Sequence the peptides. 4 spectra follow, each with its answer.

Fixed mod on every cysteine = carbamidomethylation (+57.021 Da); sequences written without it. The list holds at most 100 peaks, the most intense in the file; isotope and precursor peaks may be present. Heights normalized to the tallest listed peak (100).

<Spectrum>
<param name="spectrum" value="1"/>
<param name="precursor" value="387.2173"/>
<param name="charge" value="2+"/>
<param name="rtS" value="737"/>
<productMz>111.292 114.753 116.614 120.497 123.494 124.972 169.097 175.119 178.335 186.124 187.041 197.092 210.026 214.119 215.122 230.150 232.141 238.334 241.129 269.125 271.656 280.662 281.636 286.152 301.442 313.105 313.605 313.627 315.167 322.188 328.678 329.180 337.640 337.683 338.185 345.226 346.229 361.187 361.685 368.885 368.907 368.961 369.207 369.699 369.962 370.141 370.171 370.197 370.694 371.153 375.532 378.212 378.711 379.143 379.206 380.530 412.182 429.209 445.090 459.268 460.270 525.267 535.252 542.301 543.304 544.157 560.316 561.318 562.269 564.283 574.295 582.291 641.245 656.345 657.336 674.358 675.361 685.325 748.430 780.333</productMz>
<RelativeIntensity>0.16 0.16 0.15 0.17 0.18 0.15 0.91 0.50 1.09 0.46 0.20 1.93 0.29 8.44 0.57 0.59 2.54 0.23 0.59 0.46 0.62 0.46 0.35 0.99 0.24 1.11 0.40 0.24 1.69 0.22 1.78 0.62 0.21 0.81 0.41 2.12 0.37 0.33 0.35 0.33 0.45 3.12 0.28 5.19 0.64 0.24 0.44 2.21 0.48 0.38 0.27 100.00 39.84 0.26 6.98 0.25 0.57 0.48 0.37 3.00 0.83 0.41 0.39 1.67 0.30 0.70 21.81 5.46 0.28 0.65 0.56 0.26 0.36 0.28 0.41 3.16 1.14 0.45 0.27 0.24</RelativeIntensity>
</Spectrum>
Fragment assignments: y1 = 175.119, y2 = 232.141, y3 = 345.226, y4 = 459.268, y5 = 560.316, y5++ = 280.662, y6 = 674.358, y6++ = 337.683, b2 = 214.119, b3 = 315.167, b4 = 429.209, y5-H2O++ = 271.656, y6-H2O = 656.345, y6-NH3 = 657.336, y6-H2O++ = 328.678, b2-NH3 = 197.092, b4-NH3 = 412.182, b5-NH3 = 525.267, b6-NH3 = 582.291, a2 = 186.124, precursor-H2O++ = 378.212, internal TNL = 329.180, b2 isotope = 215.122, y6++ isotope = 338.185, y3 isotope = 346.229, precursor-H2O++ isotope = 378.711, y4 isotope = 460.270, y5 isotope = 561.318, y6 isotope = 675.361
Leading candidate: VNTNLGR (0.99)
Measured neutral mass: 772.420 Da

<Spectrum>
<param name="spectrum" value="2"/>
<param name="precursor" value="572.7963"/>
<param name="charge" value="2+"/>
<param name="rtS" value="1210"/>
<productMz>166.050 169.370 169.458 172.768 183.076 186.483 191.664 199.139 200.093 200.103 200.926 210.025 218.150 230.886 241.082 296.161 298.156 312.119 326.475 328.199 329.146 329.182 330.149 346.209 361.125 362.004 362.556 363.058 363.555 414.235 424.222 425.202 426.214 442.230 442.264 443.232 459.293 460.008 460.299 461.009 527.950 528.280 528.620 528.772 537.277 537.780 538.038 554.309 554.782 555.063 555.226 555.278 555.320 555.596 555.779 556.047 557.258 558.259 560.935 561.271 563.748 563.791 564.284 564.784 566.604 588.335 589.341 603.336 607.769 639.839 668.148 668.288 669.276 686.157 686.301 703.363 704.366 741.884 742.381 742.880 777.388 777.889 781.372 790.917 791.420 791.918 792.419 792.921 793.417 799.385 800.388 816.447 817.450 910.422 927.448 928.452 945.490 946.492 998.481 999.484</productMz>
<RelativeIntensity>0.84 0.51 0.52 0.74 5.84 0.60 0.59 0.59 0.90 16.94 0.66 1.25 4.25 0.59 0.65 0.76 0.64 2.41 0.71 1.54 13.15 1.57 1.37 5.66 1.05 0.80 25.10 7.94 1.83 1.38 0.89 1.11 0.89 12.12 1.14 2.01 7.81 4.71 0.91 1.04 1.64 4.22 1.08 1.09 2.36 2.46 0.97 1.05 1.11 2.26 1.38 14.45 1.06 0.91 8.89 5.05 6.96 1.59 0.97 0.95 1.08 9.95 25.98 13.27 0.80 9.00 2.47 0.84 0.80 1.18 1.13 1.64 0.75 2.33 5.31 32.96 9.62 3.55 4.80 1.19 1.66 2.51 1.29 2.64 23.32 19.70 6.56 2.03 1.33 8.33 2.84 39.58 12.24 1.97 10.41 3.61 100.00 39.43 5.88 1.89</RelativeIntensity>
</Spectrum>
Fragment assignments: y2 = 218.150, y3 = 346.209, y4 = 459.293, y5 = 588.335, y6 = 703.363, y7 = 816.447, y8 = 945.490, y9++ = 537.277, b2 = 200.103, b3 = 329.146, b4 = 442.230, b5 = 557.258, b6 = 686.301, b7 = 799.385, b8 = 927.448, b9 = 998.481, y3-H2O = 328.199, y3-NH3 = 329.182, y4-NH3 = 442.264, b2-NH3 = 183.076, b3-NH3 = 312.119, b4-H2O = 424.222, b4-NH3 = 425.202, b6-H2O = 668.288, b6-NH3 = 669.276, b7-H2O = 781.372, b8-NH3 = 910.422, a4 = 414.235, precursor-H2O++ = 563.791, precursor-NH3++ = 564.284, b3 isotope = 330.149, b4 isotope = 443.232, y4 isotope = 460.299, y9++ isotope = 537.780, b5 isotope = 558.259, precursor-NH3++ isotope = 564.784, y5 isotope = 589.341, y6 isotope = 704.366, b7 isotope = 800.388, y7 isotope = 817.450, b8 isotope = 928.452, y8 isotope = 946.492, b9 isotope = 999.484
Leading candidate: AQELDELQAK (0.99)
Measured neutral mass: 1143.578 Da

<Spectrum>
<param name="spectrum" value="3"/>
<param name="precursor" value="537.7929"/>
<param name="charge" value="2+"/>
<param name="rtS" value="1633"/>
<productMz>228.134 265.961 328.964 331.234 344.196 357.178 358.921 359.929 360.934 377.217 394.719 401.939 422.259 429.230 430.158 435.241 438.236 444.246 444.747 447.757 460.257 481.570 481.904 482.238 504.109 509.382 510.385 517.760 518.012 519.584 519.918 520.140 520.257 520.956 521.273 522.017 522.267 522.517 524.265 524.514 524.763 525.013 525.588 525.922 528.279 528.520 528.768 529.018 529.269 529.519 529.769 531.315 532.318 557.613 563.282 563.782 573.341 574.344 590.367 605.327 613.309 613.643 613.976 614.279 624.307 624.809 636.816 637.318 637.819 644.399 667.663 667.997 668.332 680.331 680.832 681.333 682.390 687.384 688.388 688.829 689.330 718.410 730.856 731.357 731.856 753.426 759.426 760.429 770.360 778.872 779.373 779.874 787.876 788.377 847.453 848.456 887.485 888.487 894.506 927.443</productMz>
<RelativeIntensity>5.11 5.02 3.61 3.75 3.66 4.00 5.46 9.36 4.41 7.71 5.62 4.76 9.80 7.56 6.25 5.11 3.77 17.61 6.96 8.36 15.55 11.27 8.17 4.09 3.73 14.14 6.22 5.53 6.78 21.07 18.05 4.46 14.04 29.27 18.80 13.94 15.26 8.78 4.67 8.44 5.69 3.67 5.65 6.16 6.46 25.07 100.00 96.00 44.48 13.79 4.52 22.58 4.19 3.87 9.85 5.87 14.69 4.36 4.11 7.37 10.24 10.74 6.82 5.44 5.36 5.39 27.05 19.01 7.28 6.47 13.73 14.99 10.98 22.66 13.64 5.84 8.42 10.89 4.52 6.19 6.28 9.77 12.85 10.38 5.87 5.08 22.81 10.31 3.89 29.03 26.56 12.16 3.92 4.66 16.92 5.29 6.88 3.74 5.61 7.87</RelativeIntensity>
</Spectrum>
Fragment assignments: y5 = 605.327, y6 = 718.410, y7 = 847.453, b2 = 228.134, b3 = 357.178, b7-NH3 = 770.360, y7 isotope = 848.456
Leading candidate: NLELTESIR (0.90)
Measured neutral mass: 1073.571 Da

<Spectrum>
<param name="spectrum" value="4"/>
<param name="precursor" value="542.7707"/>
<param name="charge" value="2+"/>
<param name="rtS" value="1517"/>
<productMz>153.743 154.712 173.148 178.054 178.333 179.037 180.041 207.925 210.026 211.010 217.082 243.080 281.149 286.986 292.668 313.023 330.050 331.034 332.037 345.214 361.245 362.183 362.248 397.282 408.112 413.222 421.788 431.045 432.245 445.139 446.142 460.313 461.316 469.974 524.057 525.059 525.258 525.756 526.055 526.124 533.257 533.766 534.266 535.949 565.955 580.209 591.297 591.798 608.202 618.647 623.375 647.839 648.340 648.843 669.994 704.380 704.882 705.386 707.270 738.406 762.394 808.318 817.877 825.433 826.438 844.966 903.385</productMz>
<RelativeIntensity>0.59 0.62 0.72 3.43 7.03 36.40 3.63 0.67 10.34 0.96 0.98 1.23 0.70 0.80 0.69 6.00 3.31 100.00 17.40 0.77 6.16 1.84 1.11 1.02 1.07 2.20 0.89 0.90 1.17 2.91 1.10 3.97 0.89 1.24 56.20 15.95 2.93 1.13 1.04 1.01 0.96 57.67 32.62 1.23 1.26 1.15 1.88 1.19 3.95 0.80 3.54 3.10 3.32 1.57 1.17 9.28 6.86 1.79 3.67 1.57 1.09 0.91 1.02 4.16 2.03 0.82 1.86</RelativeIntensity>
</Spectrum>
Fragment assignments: y3 = 361.245, y4 = 460.313, y5 = 623.375, y6 = 738.406, y7 = 825.433, y7++ = 413.222, b2-NH3 = 243.080, b4-NH3 = 445.139, b5-NH3 = 608.202, b6-NH3 = 707.270, b7-NH3 = 808.318, precursor-H2O++ = 533.766, y3 isotope = 362.248, b4-NH3 isotope = 446.142, y4 isotope = 461.316, precursor-H2O++ isotope = 534.266, y7 isotope = 826.438
Leading candidate: QMSDYVTIK (0.99)
Measured neutral mass: 1083.527 Da

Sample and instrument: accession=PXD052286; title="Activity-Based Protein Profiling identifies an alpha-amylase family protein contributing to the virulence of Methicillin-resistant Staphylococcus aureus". Organism of origin: Staphylococcus aureus. Sample details: strain: USA300 JE2; material: cells; medium: tryptic soy agar with 100 mM MgCl2; time: 24 h growth; extract: streptavidin enrichment of probe-labelled proteins. Enzyme used for proteolysis: trypsin. Fragmentation: CID; instrument: LTQ Orbitrap.